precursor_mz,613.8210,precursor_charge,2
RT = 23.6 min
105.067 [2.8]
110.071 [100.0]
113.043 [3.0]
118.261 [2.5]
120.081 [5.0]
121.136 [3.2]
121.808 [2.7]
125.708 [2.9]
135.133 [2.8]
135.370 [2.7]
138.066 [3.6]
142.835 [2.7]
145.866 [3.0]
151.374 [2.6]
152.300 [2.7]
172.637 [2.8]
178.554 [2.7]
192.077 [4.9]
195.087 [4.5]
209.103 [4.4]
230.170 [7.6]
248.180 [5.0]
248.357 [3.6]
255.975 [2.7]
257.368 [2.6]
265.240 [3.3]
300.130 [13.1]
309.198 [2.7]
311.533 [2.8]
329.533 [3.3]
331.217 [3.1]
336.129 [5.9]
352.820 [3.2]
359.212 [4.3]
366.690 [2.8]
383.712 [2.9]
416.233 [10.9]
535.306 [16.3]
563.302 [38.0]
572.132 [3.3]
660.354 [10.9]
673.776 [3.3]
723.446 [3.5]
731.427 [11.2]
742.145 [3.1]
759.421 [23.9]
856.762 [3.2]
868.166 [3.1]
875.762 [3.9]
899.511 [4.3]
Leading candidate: [TMT6plex]-EGFPVPAHGS
Conf.: almost certain
Mods: a TMT 6/10/11-plex tag on the N-terminus
Chemical formula: C53[13C]4H84N13[15N]O16
Calculated mass: 1225.6294 Da
Mass error: -1.6 ppm
Share of listed intensity explained: 69%
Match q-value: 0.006
Cleavage: one end was not made by the enzyme
Explained peaks: imm. H at 110.071, imm. F at 120.081, HG internal at 195.087, AH internal at 209.103, whole tag at 230.170, y3 at 300.130, a1 at 331.217, b1 at 359.212, b2 at 416.233, a3 at 535.306, b3 at 563.302, b4 at 660.354, a5 at 731.427, b5 at 759.421

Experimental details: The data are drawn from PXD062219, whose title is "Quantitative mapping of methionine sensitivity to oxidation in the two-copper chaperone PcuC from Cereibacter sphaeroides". The sample is from Cereibacter sphaeroides. Sample conditions: material: purified recombinant protein (PcuC). Protease used: trypsin. Source instrument: Q Exactive.